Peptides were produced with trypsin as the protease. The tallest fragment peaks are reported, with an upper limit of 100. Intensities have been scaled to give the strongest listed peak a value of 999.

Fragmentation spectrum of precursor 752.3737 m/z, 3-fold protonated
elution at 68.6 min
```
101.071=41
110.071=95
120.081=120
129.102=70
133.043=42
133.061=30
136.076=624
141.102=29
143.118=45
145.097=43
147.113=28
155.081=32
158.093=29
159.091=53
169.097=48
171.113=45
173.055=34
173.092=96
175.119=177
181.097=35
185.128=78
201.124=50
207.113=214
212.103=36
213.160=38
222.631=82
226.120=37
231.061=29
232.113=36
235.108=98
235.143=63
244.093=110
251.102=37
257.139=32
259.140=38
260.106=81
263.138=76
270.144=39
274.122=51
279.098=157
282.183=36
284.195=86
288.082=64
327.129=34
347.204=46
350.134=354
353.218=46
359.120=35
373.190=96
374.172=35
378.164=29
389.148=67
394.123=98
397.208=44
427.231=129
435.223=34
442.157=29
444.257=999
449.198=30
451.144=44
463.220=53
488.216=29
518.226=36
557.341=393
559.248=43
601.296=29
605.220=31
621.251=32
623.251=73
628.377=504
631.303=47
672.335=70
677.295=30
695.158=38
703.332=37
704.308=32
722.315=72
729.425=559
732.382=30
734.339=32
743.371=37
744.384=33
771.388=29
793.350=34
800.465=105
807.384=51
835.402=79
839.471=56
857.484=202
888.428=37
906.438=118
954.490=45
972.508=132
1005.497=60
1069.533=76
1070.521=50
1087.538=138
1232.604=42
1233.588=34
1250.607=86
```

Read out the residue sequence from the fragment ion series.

The neutral mass is 2254.099 Da for the 3+ precursor at m/z 752.3737.

The y-ion series, read from the C-terminus, with a start of 19.018 (water plus a proton):
y1 175.119: +156.101 = R
y3 347.204: +172.085 = a gap that could be A + T
y4 444.257: +97.053 = P
y5 557.341: +113.084 = L/I
y6 628.377: +71.036 = A
y7 729.425: +101.048 = T
y8 800.465: +71.040 = A
y9 857.484: +57.019 = G
y10 972.508: +115.024 = D
y11 1087.538: +115.030 = D
y12 1250.607: +163.069 = Y
Intact peptide (MH+) less the final y ion: 1004.50 = an unresolved gap

The b series goes from the N-terminus, and its starting value is a proton (1.007):
b2 235.108: +234.101 = a gap that could be A + Y, or F + S, or H + P
b3 350.134: +115.026 = D
b4 463.220: +113.086 = L/I
b5 623.251: +160.031 = C(+57.02)
b6 722.315: +99.064 = V
b7 835.402: +113.087 = L/I
b8 906.438: +71.036 = A
b9 1005.497: +99.059 = V

What the steps support is [234.101]DLC[Carbamidomethyl]VLAVYDDGATALP[172.085]R; they leave the rest open. Any L could be I.

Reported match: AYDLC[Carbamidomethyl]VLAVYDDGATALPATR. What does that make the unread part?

- AY: calculated 234.100, observed 234.101
- AT: calculated 172.085, observed 172.085
Peptide mass: 2254.094 Da (calculated).

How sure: near certain
Peak labels: 133.04 -> immonium C(cam), 136.08 -> immonium Y, 141.10 -> int PA-CO, 143.12 -> int AV-CO, 145.10 -> int AT-CO, 155.08 -> int AT-H2O, 158.09 -> y1-NH3, 169.10 -> int PA, 171.11 -> int AV, 173.06 -> int DG, 173.09 -> int AT, 175.12 -> y1, 185.13 -> int LA, 207.11 -> a2, 213.16 -> int VL, 222.63 -> y4^2+, 231.06 -> int DD, 232.11 -> int C[Carbamidomethyl]V-CO, 235.11 -> b2, 235.14 -> int VY-CO, 244.09 -> int DGA, 251.10 -> int YD-CO, 259.14 -> y2-NH3, 260.11 -> int C[Carbamidomethyl]V, 263.14 -> int VY, 270.14 -> int PAT, 274.12 -> int LC[Carbamidomethyl], 279.10 -> int YD, 282.18 -> int ALP, 284.20 -> int VLA, 288.08 -> int DDG, 347.20 -> y3, 350.13 -> b3, 353.22 -> int ALPA, 359.12 -> int DDGA, 373.19 -> int LC[Carbamidomethyl]V, 378.16 -> int VYD, 389.15 -> int DLC[Carbamidomethyl], 394.12 -> int YDD, 427.23 -> y4-NH3, 435.22 -> a4, 444.26 -> y4, 451.14 -> int YDDG, 463.22 -> b4, 488.22 -> int DLC[Carbamidomethyl]V, 557.34 -> y5, 623.25 -> b5, 628.38 -> y6, 704.31 -> b6-H2O, 722.32 -> b6, 729.43 -> y7, 800.47 -> y8, 835.40 -> b7, 839.47 -> y9-H2O, 857.48 -> y9, 888.43 -> b8-H2O, 906.44 -> b8, 954.49 -> y10-H2O, 972.51 -> y10, 1005.50 -> b9, 1069.53 -> y11-H2O, 1070.52 -> y11-NH3, 1087.54 -> y11, 1232.60 -> y12-H2O, 1233.59 -> y12-NH3, 1250.61 -> y12